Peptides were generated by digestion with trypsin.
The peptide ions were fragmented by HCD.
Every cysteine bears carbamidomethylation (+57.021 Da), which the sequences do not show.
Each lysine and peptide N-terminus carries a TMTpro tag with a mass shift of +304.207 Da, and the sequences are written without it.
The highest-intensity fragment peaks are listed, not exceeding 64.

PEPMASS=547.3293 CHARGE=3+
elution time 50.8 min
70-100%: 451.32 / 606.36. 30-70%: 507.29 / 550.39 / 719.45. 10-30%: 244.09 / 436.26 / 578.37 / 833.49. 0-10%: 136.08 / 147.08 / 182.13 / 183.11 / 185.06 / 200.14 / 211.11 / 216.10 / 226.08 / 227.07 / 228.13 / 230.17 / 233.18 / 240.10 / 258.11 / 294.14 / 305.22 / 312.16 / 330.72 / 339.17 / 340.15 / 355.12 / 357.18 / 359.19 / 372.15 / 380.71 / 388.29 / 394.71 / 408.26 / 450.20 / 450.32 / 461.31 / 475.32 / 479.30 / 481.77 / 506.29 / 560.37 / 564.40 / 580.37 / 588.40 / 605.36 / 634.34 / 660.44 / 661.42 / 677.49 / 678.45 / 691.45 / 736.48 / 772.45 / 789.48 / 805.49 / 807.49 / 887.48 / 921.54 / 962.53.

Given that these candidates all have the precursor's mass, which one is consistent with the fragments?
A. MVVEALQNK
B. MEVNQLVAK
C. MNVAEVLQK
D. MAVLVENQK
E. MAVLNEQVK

MAVLNEQVK (E). The number of matched b and y ions is 2 for A, 2 for B, 2 for C, 6 for D and 11 for E.

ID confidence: 0.99
Fragment ions:
200.14 → LN-28 internal
216.10 → NE-28 internal
226.08 → NE-18 internal
228.13 → LN internal
240.10 → EQ-18 internal
244.09 → NE internal
258.11 → EQ internal
305.22 → intact tag
339.17 → LNE-18 internal
357.18 → LNE internal
372.15 → NEQ internal
408.26 → a1
436.26 → b1
451.32 → y1
479.30 → a2
507.29 → b2
550.39 → y2
578.37 → a3
606.36 → b3
660.44 → y3-18
661.42 → y3-17
678.45 → y3
691.45 → a4
719.45 → b4
789.48 → y4-18
805.49 → a5
807.49 → y4
833.49 → b5
921.54 → y5
962.53 → b6